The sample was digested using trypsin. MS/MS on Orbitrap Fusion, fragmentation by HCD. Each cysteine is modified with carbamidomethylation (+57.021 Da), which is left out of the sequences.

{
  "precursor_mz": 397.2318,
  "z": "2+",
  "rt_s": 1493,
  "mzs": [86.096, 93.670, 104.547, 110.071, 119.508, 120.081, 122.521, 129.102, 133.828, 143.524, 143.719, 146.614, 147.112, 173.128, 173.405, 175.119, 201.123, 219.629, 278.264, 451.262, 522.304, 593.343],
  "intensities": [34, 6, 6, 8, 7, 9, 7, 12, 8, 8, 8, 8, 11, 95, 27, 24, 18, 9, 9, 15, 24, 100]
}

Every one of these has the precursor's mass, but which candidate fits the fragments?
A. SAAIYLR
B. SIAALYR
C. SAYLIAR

SIAALYR, labeled B. The number of matched b and y ions is 2 for A, 5 for B and 1 for C.

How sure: 0.98
Fragment matches: y5 at 593.343; a2 at 173.128; Imm-L/I at 86.096; y1 at 175.119; y4 at 522.304; b2 at 201.123; y3 at 451.262